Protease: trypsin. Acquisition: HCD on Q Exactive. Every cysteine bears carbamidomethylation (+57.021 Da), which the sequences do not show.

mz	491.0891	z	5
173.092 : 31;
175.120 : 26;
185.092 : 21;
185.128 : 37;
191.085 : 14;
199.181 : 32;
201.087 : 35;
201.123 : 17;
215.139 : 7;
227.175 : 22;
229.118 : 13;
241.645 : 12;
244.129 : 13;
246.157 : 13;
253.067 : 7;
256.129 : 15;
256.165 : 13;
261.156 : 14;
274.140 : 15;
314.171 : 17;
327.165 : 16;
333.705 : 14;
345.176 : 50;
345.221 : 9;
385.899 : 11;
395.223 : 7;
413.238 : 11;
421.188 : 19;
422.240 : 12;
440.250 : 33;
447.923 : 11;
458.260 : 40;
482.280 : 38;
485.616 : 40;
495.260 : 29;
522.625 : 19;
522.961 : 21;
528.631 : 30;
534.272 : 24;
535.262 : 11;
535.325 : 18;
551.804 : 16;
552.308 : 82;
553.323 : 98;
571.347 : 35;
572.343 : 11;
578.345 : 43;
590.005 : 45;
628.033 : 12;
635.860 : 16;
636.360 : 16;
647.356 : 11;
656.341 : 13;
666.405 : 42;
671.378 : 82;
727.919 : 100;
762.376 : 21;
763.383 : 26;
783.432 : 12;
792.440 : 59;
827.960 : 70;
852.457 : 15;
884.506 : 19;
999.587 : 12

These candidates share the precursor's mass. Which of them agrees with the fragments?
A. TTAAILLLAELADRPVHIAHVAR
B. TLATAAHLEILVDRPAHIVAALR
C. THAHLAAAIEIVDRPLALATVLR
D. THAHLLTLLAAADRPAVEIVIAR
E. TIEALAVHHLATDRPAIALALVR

It's A: TTAAILLLAELADRPVHIAHVAR.

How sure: firm, 99%
Assignments: int(TA) at 173.092, y1 at 175.120, b2-H2O at 185.092, int(AI) at 185.128, int(IL-CO) at 199.181, int(AE) at 201.087, int(IL) at 227.175, y4^2 at 241.645, int(TAA) at 244.129, y2 at 246.157, b3-H2O at 256.129, int(AAI) at 256.165, b3 at 274.140, int(LAE) at 314.171, b4-H2O at 327.165, y6^2 at 333.705, b4 at 345.176, y3 at 345.221, y10^3 at 385.899, b5-H2O at 440.250, y12^3 at 447.923, b5 at 458.260, y4 at 482.280, y13^3 at 485.616, y14^3 at 528.631, y15^3 at 552.308, y5 at 553.323, b6 at 571.347, y10^2 at 578.345, y16^3 at 590.005, y11^2 at 635.860, y11^2 13C at 636.360, y6 at 666.405, y12^2 at 671.378, y13^2 at 727.919, y14-H2O^2 at 783.432, y14^2 at 792.440, y15^2 at 827.960, y16^2 at 884.506, y9 at 999.587
Further peaks fit a co-eluting peptide: SMAMTAIDLLCNK (3+), giving y2 at 261.156, y3 at 421.188, y4 at 534.272, y5 at 647.356, y6 at 762.376